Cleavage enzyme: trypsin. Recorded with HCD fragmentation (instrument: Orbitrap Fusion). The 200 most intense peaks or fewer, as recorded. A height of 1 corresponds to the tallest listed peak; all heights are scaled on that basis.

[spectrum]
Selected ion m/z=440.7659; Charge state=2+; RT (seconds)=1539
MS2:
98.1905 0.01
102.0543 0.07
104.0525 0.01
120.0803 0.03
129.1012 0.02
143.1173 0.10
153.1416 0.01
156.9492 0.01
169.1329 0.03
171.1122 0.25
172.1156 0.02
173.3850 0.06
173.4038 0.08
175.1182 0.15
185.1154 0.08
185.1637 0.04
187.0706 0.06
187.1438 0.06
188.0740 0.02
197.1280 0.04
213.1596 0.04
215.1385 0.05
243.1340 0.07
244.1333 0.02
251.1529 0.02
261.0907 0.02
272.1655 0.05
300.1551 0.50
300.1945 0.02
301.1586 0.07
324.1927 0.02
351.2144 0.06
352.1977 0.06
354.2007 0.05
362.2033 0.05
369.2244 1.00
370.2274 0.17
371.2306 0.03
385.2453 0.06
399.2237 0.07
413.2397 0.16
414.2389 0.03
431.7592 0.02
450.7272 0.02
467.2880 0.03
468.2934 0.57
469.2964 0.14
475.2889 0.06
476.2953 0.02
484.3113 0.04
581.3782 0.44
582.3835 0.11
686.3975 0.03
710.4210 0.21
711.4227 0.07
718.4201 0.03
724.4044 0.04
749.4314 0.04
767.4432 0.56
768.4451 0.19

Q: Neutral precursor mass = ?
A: 879.517 Da, the result of (m/z minus 1.00728) times 2.

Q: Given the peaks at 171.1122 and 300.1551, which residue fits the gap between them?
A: The step is 129.0429; glutamate (E) has residue mass 129.0426 and matches it.

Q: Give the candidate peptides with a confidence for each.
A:
1) LGELVPPR 99%

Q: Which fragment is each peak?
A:
| m/z | ion |
|---|---|
| 102.05 | immonium E |
| 143.12 | a2+ |
| 169.13 | int(VP-CO) |
| 171.11 | b2+ |
| 172.12 | b2+ isotope |
| 175.12 | y1+ |
| 185.16 | int(LV-CO) |
| 187.07 | int(GE) |
| 188.07 | int(GE) isotope |
| 197.13 | int(VP) |
| 213.16 | int(LV) |
| 215.14 | int(EL-CO) |
| 243.13 | int(EL) |
| 300.16 | b3+ |
| 301.16 | b3+ isotope |
| 351.21 | y3-H2O+ |
| 352.20 | y3-NH3+ |
| 369.22 | y3+ |
| 370.23 | y3+ isotope |
| 371.23 | y3+ 2nd isotope |
| 385.25 | a4+ |
| 399.22 | int(GELV) |
| 413.24 | b4+ |
| 414.24 | b4+ isotope |
| 431.76 | precursor-H2O++ |
| 468.29 | y4+ |
| 469.30 | y4+ isotope |
| 581.38 | y5+ |
| 582.38 | y5+ isotope |
| 710.42 | y6+ |
| 711.42 | y6+ isotope |
| 749.43 | y7-H2O+ |
| 767.44 | y7+ |
| 768.45 | y7+ isotope |